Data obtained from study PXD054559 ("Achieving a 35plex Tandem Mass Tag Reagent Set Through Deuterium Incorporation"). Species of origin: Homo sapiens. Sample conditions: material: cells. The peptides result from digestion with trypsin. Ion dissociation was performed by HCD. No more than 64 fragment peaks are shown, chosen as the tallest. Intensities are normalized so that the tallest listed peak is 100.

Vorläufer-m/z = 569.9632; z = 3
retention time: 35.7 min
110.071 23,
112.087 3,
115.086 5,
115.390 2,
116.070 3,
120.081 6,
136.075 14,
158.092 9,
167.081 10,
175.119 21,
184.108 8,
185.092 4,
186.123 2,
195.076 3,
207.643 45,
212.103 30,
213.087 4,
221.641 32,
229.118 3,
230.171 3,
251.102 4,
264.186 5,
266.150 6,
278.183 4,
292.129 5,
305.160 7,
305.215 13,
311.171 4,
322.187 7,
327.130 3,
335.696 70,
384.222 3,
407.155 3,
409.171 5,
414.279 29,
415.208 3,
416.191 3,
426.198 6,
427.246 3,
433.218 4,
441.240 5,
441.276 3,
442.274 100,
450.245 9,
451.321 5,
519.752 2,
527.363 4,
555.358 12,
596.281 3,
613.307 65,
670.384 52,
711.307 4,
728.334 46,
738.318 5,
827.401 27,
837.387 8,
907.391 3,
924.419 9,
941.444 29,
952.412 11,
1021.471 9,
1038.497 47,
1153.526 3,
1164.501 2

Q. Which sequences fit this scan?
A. [TMTpro]-HLN[Deamidated]TEPM[Oxidation]EIFR
Confidence: 90%
Alternative assignments: nothing close

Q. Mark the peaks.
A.
imm H 110.071
imm R-NH3 112.087
imm F 120.081
y(1)-NH3 158.092
y(1) 175.119
b(1)^2 221.641
internal LN[Deamidated] 229.118
b(2)^2 278.183
y(2)-NH3 305.160
intact tag 305.215
y(2) 322.187
b(3)^2 335.696
a(1) 414.279
b(1) 442.274
y(8)^2 519.752
a(2) 527.363
b(2) 555.358
b(3) 670.384
y(8)-NH3 1021.471
y(8) 1038.497
y(9) 1153.526

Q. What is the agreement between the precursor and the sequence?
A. theoretical_mz=569.9614; error=+3.2 ppm.